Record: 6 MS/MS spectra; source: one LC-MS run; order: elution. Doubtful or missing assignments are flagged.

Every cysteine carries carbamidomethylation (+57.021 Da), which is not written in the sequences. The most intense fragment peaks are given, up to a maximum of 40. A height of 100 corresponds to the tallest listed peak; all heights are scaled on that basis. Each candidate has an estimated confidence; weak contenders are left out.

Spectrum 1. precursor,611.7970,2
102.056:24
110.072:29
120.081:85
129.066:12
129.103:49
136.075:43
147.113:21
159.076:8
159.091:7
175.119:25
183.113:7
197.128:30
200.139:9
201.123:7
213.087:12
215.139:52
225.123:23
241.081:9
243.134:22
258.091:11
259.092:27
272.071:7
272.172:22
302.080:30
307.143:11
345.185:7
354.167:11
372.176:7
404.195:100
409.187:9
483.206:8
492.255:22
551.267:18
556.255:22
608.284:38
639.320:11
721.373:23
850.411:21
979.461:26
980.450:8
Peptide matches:
  ELEELGFPCK via the M+1 peak: 99%
Molecular formula: C54H84N12O18S
Explained intensity: 64%
Order not fixed by the main ion series: E1-L2
Identified fragments: y1 147.113 | y2 307.143 | y3 404.195 | y4 551.267 | y5 608.284 | y6 721.373 | y7 850.411 | y8 979.461 | b2 243.134 | b3 372.176 | y1-H2O 129.103 | b2-H2O 225.123 | b3-H2O 354.167 | b4-H2O 483.206 | a1 102.056 | a2 215.139 | EE-H2O internal 241.081 | PC internal 258.091 | EE internal 259.092 | imm(F) 120.081

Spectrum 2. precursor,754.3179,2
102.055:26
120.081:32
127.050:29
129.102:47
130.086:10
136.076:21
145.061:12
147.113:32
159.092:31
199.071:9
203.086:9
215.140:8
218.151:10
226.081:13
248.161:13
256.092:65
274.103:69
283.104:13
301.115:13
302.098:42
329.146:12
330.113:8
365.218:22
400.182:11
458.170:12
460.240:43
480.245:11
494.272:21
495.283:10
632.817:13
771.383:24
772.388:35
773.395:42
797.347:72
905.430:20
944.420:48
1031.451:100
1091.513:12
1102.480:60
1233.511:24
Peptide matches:
  GSEMASFGMEDFAK via the M+1 peak: 99%
Molecular formula: C64H95N15O23S2
Explained intensity: 63%
Order not fixed by the main ion series: G1-S2, G8-E10
Identified fragments: y1 147.113 | y2 218.151 | y3 365.218 | y4 480.245 | y7 797.347 | y8 944.420 | y9 1031.451 | y10 1102.480 | y11 1233.511 | b2 145.061 | b3 274.103 | y1-H2O 129.102 | y1-NH3 130.086 | b2-H2O 127.050 | b3-H2O 256.092 | b5-H2O 458.170 | MA internal 203.086 | imm(E) 102.055 | imm(F) 120.081

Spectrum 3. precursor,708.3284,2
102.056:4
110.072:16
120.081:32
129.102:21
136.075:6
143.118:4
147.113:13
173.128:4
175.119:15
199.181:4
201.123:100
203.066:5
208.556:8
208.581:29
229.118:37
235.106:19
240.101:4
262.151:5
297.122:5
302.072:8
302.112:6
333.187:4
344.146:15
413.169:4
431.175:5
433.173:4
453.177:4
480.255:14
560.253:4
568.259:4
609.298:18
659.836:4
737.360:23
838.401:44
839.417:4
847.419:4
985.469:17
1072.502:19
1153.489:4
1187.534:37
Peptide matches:
  DIDSFTQQ[Deamidated]FASR: 98%
Molecular formula: C61H90N16O23
Explained intensity: 72%
Order not fixed by the main ion series: D1-I2
Identified fragments: y1 175.119 | y2 262.151 | y3 333.187 | y4 480.255 | y5 609.298 | y6 737.360 | y7 838.401 | y8 985.469 | y9 1072.502 | y10 1187.534 | b2 229.118 | b3 344.146 | b4 431.175 | b4-H2O 413.169 | a2 201.123 | DS internal 203.066 | SF internal 235.106 | imm(F) 120.081

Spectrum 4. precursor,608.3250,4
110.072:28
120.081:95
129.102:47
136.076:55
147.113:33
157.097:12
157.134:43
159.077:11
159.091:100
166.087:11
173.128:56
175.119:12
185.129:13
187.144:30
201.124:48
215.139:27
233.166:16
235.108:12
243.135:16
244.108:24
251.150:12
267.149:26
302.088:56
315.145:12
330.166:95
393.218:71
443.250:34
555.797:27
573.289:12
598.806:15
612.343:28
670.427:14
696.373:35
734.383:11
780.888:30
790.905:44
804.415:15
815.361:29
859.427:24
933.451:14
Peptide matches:
  VGWAIALHGGAGDIPIDLPDERR via the M+2 peak: 90%
Molecular formula: C108H170N32O32
Explained intensity: 32%
Order not fixed by the main ion series: V1-G2, W3-L7, G9-D13, P15-D17, L18-R22
Identified fragments: y1 175.119 | y6++ 393.218 | y9++ 555.797 | y10++ 612.343 | y15++ 790.905 | y16++ 859.427 | y16+++ 573.289 | b2 157.097 | a2 129.102 | GWA internal 315.145 | imm(H) 110.072 | imm(W) 159.091

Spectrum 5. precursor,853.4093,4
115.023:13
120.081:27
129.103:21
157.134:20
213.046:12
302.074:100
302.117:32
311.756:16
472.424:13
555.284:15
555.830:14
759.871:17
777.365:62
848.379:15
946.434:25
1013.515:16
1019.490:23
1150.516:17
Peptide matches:
  RLMDYGFHGPTM[Oxidation]SWPVPGTLMIEPTESESK via the M+1 peak: 25%
  RLM[Oxidation]DYGFHGPTMSWPVPGTLMIEPTESESK via the M+1 peak: 25%
  RLMDYGFHGPTMSW[Oxidation]PVPGTLMIEPTESESK via the M+1 peak: 5%
Same sequence; the site is what is uncertain.
Identified fragments (best match): y7 777.365 | y9 1019.490 | y10 1150.516 | y14++ 759.871 | b14++ 848.379 | b16++ 946.434 | y1-H2O 129.103 | imm(F) 120.081

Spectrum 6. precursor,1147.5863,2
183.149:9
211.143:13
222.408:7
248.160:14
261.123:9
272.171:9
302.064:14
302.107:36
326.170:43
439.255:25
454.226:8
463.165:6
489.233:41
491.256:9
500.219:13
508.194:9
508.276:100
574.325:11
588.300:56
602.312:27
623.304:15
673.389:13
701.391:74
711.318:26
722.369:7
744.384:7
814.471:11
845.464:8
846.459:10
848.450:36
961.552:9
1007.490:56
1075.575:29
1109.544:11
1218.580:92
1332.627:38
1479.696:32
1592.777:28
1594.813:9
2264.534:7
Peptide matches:
  IPLDYVLFNPNPGMVDPYTK via the M+1 peak: 98%
Molecular formula: C108H161N23O30S
Explained intensity: 78%
Order not fixed by the main ion series: I1-P2, L3-D4, P10-N11, P12-M14, P17-Y18, T19-K20
Identified fragments: y2 248.160 | y4 508.276 | y5 623.304 | y6 722.369 | y9 1007.490 | y11 1218.580 | y12 1332.627 | y13 1479.696 | y14 1592.777 | b2 211.143 | b4 439.255 | b5 602.312 | b6 701.391 | b7 814.471 | b9 1075.575 | y4-NH3 491.256 | a2 183.149 | a5 574.325 | a6 673.389 | PY internal 261.123 | PLD internal 326.170 | PLDY internal 489.233 | PGMVD internal 500.219 | PLDYV internal 588.300

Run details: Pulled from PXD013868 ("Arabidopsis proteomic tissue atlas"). Derived from Arabidopsis thaliana. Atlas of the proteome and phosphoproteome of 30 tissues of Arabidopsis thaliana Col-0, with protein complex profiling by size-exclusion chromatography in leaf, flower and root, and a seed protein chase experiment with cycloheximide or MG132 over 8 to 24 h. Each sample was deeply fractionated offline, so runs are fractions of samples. Sample conditions: strain: Columbia-0; genotype: wild type. The sample was digested using trypsin. Measured on Q Exactive HF (HCD).